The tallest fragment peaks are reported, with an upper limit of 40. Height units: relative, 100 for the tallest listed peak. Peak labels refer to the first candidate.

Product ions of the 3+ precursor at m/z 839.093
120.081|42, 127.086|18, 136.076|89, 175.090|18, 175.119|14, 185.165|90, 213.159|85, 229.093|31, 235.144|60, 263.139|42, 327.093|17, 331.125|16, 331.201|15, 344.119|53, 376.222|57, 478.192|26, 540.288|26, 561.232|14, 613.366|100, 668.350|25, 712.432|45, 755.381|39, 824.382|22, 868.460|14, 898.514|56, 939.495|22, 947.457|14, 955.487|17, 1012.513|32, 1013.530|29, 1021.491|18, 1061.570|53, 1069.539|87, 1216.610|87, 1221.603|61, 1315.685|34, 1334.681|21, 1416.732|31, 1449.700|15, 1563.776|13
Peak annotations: {"y4+": 540.288, "y6+ +GA": 668.350, "y7+ +S": 755.381, "y8+ +L": 868.460, "y9+ +S": 955.487, "y10+ +G": 1012.513, "y11+ +G": 1069.539, "y12+ +F": 1216.610, "y13+ +V": 1315.685, "y14+ +T": 1416.732, "y15+ +F": 1563.776, "y18++ +SQD": 947.457, "b2+ +LV": 213.159, "b3+ +Y": 376.222, "a2+": 185.165, "int(VY-CO)": 235.144, "int(VY)": 263.139, "int(SQD)": 331.125, "int(FSQD)": 478.192, "Imm-F": 120.081, "Imm-Y": 136.076}
Shortlist: {"LVYVFSQDFTVFGGSLSGAH(cam)AQK": "70%"}
Observed mass: 2514.257 Da

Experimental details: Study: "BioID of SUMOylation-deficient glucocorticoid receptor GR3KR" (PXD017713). Sample species: Homo sapiens. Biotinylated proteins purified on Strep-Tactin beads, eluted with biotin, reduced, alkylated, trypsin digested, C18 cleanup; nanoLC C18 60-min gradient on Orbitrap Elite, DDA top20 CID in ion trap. Sample details: strain: Flp-In 293 T-REx; material: cells; genotype: BirA*-GR3KR SUMOylation-deficient glucocorticoid receptor (K277,293,703R), tetracycline-inducible; treatment: vehicle (ethanol); time: 6 h; extract: Strep-Tactin biotin pull-down. Protease used: trypsin. Acquisition: HCD on LTQ Orbitrap Elite.